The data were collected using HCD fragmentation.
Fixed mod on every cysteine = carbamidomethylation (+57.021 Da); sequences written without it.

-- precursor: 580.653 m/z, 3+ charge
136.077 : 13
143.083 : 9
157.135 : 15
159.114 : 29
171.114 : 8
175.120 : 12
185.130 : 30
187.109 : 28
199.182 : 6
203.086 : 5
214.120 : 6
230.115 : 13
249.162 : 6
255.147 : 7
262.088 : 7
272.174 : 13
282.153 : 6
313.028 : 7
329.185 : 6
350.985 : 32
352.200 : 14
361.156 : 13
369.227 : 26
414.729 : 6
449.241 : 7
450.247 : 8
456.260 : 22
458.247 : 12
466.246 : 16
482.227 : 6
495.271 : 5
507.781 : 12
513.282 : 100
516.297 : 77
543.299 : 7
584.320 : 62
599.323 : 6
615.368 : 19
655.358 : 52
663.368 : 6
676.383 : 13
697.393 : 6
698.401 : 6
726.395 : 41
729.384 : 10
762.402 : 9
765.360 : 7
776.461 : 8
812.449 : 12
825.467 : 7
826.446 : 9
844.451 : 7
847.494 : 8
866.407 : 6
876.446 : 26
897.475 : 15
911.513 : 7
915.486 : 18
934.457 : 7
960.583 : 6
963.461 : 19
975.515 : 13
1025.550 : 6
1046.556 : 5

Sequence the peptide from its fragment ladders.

The precursor sits at m/z 580.653 with charge 3+, so the neutral mass is 1738.937 Da.

In the y series, reading runs from the C-terminus and begins at water plus a proton (19.018):
y1 175.120: +156.102 = R
y2 272.174: +97.054 = P
y3 369.227: +97.053 = P
y4 456.260: +87.033 = S
y5 513.282: +57.022 = G
y6 584.320: +71.038 = A
y7 655.358: +71.038 = A
y8 726.395: +71.037 = A
y9 825.467: +99.072 = V
y11 1025.550: +200.083 = a gap consistent with A + E
Difference between MH+ and the last y ion: 714.39 = a gap of unknown composition

b ions, from the N-terminus, starting at a proton (1.007):
b2 187.109: +186.102 = a gap consistent with S + V
b 844.451: +657.342 = a gap of unknown composition
b 915.486: +71.035 = A

Across the two ladders, b 187.109 to the complement of y 1025.550: 528.29 = a gap of unknown composition
Across the two ladders, b 844.451 to the complement of y 1025.550: 129.05 = E

Partial sequence: (186.102 Da)(528.29 Da)EAVAAAGSPPR.

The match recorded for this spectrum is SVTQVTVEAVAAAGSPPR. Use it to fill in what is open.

Gap 186.102 -> SV (186.100)
Gap 528.29 -> TQVTV (528.291)
Whole peptide: calculated 1738.921 Da, measured 1738.937.

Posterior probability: 0.99
Labelled peaks: 143.083 (AA internal), 159.114 (a2), 171.114 (AV internal), 175.120 (y1), 187.109 (b2), 214.120 (AAA internal), 230.115 (TQ internal), 255.147 (y2-NH3), 272.174 (y2), 329.185 (VTQ internal), 352.200 (y3-NH3), 369.227 (y3), 456.260 (y4), 495.271 (y5-H2O), 513.282 (y5), 584.320 (y6), 655.358 (y7), 697.393 (b7-H2O), 726.395 (y8), 825.467 (y9), 844.451 (b8), 897.475 (b9-H2O), 915.486 (b9), 1025.550 (y11)